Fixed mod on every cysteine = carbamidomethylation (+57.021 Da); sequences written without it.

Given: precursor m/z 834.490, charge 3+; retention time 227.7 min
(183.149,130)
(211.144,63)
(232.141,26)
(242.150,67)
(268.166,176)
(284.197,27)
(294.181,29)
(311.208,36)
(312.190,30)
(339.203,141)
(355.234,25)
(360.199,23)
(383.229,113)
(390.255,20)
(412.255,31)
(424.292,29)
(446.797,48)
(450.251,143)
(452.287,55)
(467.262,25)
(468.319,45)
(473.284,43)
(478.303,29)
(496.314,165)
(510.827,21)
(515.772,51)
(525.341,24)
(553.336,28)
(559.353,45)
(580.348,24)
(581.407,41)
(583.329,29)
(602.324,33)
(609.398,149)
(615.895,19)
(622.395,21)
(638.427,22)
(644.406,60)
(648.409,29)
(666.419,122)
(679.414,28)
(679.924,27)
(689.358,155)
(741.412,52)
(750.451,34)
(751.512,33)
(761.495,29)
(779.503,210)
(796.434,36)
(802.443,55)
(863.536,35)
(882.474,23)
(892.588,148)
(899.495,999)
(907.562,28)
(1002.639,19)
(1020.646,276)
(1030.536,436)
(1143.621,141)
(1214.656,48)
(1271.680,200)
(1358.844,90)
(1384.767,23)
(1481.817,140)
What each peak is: y2 (232.141); y3 (360.199); y4 (473.284); y5 (602.324); y6 (689.358); y7 (802.443); y8 (899.495); y8(2+) (450.251); y9 (1030.536); y9(2+) (515.772); y10 (1143.621); y11 (1214.656); y12 (1271.680); y13 (1384.767); y14 (1481.817); y14(2+) (741.412); b3 (312.190); b4 (383.229); b5 (496.314); b6 (609.398); b7 (666.419); b8 (779.503); b9 (892.588); b10 (1020.646); b14 (1358.844); y8-NH3 (882.474); y15-H2O(2+) (796.434); b3-H2O (294.181); b5-H2O (478.303); b7-H2O (648.409); b8-H2O (761.495); b10-H2O (1002.639); a3 (284.197); a4 (355.234); a5 (468.319); a6 (581.407); a7 (638.427); a8 (751.512); internal PL-CO (183.149); internal PL (211.144); internal IQ (242.150); internal PLG (268.166); internal IQP (339.203); internal GLIQ (412.255); internal LIQP (452.287); internal PLGAIM (583.329)
First choice: PTLAIIGLIQPLGAIMPISELQGR (confidence 99%)
Bond coverage: 20 of 23
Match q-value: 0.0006
Protein match: Flavin-containing monooxygenase 5 (Fmo5, P97872)
Location: 364-387
Protein's organism: Mus musculus
Residues the ladder does not order: P1-L3, G23-R24

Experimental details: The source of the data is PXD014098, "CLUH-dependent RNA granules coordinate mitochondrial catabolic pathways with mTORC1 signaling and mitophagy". The sample was taken from Mus musculus. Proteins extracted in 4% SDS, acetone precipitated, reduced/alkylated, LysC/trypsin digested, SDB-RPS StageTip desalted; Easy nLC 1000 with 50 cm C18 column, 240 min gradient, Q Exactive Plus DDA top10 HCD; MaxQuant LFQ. Sample details: material: primary hepatocytes; genotype: liver-specific Cluh knockout. Digestion of the proteins employed trypsin. MS/MS fragmentation: HCD.